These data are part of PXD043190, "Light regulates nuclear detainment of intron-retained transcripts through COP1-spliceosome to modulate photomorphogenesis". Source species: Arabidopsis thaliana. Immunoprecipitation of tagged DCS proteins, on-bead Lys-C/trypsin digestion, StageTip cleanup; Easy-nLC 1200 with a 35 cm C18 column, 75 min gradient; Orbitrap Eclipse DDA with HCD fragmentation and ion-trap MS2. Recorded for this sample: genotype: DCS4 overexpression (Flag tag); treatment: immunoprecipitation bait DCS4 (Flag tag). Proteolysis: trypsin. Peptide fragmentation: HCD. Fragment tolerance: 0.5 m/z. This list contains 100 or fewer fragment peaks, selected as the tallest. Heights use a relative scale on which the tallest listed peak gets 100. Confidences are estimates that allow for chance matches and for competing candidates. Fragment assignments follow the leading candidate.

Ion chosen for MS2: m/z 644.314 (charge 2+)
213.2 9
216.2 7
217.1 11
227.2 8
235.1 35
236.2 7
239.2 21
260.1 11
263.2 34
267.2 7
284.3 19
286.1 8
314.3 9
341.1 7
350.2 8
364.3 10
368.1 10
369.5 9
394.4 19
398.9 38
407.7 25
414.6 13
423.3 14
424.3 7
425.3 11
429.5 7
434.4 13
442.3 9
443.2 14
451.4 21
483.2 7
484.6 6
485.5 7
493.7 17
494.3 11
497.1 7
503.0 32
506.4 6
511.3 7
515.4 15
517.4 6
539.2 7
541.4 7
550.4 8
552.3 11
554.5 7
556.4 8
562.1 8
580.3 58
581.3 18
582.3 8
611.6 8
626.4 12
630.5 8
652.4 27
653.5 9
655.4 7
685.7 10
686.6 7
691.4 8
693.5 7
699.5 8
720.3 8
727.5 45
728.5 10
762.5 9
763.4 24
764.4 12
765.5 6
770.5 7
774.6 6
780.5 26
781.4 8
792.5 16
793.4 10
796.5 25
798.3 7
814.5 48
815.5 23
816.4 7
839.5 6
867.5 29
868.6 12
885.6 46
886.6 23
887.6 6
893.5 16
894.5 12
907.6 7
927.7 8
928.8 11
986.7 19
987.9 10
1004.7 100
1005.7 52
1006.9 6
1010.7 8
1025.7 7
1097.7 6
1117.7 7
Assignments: y4 425.3, y6 691.4, y7 792.5, y8 907.6, y9 1004.7, y9++ 503.0, y10 1117.7, b3 284.3, b10 1097.7, y3-H2O 260.1, y7 M+1 793.4, y9 M+1 1005.7
Candidate: GLLPDTHEFSAT (0.99)
Modifications: none
Intensity explained: 19%
Cleavages seen: 7 of 11
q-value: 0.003
Precursor neutral mass: 1286.613 Da
Order not fixed by the main ion series: G1-L2, H7-E8, F9-S10, A11-T12